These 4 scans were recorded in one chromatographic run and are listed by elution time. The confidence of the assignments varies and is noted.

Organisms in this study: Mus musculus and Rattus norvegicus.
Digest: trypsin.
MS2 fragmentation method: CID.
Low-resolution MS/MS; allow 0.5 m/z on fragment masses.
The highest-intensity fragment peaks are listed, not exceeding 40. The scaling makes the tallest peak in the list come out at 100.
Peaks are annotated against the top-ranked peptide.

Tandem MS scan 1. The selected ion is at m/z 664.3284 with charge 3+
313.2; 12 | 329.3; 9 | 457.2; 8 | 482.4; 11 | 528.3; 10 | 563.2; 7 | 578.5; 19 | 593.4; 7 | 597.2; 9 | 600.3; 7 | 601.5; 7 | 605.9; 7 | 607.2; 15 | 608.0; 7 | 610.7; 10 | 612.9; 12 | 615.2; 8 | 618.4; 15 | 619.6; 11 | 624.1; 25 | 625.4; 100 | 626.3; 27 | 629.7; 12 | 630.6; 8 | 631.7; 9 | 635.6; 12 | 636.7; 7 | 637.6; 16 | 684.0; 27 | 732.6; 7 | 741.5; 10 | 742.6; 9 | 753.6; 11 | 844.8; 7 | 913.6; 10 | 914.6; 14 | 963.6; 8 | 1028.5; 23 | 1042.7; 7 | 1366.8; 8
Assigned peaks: no ion series assigned
Peptide candidates: unassigned

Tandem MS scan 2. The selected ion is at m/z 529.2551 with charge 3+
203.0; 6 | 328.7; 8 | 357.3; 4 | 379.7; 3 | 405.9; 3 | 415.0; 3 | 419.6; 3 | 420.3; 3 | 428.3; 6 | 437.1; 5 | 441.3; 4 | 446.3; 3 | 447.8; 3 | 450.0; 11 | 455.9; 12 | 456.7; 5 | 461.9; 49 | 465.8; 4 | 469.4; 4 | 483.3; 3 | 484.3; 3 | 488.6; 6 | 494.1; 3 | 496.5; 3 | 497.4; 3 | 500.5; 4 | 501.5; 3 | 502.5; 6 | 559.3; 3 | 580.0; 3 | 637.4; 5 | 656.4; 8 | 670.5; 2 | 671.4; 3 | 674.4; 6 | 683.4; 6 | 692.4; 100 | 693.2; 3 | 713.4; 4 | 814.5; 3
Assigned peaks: b2 = 203.0 | y7++ = 357.3 | y4 = 446.3 | y13-H2O+++ = 455.9 | y13+++ = 461.9 | b9++ = 465.8 | y5 = 559.3 | y6 = 656.4 | b6 = 671.4 | y13++ = 692.4 | y7 = 713.4 | y8 = 814.5
Peptide candidates:
1. SDPYHATTGPLS[Formyl]PSK, weak
2. SDPYHATTGPLSPS[Formyl]K, weak
Localization is not certain.

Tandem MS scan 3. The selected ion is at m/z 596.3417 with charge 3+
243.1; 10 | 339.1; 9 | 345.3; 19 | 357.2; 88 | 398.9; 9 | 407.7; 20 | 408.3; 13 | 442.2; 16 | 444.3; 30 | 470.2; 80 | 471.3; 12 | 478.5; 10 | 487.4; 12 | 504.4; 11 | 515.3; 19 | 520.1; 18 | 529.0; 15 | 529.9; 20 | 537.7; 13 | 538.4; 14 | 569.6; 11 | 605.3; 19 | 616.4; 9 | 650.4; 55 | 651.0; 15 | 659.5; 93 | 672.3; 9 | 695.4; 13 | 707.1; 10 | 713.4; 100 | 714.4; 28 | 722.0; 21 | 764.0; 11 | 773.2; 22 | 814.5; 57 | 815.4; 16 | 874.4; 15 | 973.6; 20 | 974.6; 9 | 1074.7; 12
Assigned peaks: b2 = 243.1 | b3-H2O = 339.1 | y3 = 345.3 | b3 = 357.2 | y8-H2O++ = 398.9 | y8++ = 407.7 | a4 = 442.2 | y4 = 444.3 | b4 = 470.2 | b4 isotope = 471.3 | b8++ = 487.4 | y5 = 515.3 | b9-H2O++ = 529.0 | y10-H2O++ = 529.9 | b9++ = 537.7 | y6 = 616.4 | y12-H2O++ = 650.4 | y12++ = 659.5 | b12++ = 672.3 | y7-H2O = 695.4 | y13-H2O++ = 707.1 | y7 = 713.4 | y7 isotope = 714.4 | b13++ = 722.0 | y14-H2O++ = 764.0 | y14++ = 773.2 | y8 = 814.5 | y8 isotope = 815.4 | b7 = 874.4 | b8 = 973.6 | b8 isotope = 974.6 | b9 = 1074.7
Peptide candidates:
1. [Formyl]-TINILQYVTPTAVGIR, weak
2. T[Formyl]INILQYVTPTAVGIR, very weak
Localization is not certain.

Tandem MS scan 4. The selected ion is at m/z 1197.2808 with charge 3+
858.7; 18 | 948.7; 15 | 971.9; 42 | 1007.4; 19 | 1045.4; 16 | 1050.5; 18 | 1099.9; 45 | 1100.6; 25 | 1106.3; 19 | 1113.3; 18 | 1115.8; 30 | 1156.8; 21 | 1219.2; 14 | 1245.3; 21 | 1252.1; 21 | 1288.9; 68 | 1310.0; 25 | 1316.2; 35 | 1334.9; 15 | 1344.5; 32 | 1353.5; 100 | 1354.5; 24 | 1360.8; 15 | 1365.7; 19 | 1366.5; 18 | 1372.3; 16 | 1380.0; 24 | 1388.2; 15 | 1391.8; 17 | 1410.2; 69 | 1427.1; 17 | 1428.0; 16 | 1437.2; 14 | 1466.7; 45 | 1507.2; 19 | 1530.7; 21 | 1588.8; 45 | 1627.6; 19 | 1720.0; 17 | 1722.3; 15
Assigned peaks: y8 = 858.7 | y9 = 971.9 | y10 = 1099.9 | y20++ = 1115.8 | y12-H2O or b23++ = 1310.0 | y24++ = 1353.5 | b12 = 1360.8 | y25++ = 1410.2 | y26++ = 1466.7 | b27++ = 1530.7 | y28++ = 1588.8 | b31++ = 1722.3
Peptide candidates:
1. IDNADELLESFLEGFHDESTQ[Deamidated]VQLTLLTAIVK, very weak
2. IDNADELLESFLEGFHDESTQVQ[Deamidated]LTLLTAIVK, very weak
3. IDN[Deamidated]ADELLESFLEGFHDESTQVQLTLLTAIVK, very weak
Localization is not certain.